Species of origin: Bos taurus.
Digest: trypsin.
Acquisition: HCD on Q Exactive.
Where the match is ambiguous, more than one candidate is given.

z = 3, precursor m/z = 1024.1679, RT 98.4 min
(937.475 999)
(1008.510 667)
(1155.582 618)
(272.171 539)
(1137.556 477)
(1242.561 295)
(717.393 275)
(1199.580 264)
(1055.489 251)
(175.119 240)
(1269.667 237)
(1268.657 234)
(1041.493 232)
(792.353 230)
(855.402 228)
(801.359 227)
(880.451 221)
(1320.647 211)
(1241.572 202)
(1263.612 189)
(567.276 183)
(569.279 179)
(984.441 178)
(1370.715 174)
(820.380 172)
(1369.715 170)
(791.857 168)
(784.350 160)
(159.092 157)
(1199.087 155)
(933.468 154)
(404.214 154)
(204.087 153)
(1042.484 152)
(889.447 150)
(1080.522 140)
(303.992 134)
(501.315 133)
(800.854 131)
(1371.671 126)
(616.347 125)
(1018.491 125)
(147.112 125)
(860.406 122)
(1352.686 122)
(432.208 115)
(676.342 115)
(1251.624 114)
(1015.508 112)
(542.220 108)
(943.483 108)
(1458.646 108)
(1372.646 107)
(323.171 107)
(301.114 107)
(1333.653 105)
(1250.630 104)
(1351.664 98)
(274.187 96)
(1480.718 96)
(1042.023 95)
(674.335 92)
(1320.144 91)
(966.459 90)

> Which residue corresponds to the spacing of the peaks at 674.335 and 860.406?
The spacing comes out at 186.071. That corresponds to tryptophan (W), residue mass 186.079.

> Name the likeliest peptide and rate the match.
SSSGLLEWESKSDALETLGFLNHYQMK
Confidence in the match: 0.99

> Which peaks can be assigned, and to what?
  1137.556 y9
  1199.580 y20^2 13C
  1320.647 y22^2 13C
  1263.612 y21^2
  569.279 y4
  820.380 y6
  159.092 immonium W
  1199.087 y20^2
  933.468 y7
  404.214 a5
  1080.522 y8
  1018.491 p-17^3
  147.112 y1
  860.406 b8
  432.208 b5
  676.342 y11^2
  1251.624 b23^2
  301.114 b4-18
  1333.653 y11-18
  1250.630 y10
  1351.664 y11
  1480.718 y12
  674.335 b7
  1320.144 y22^2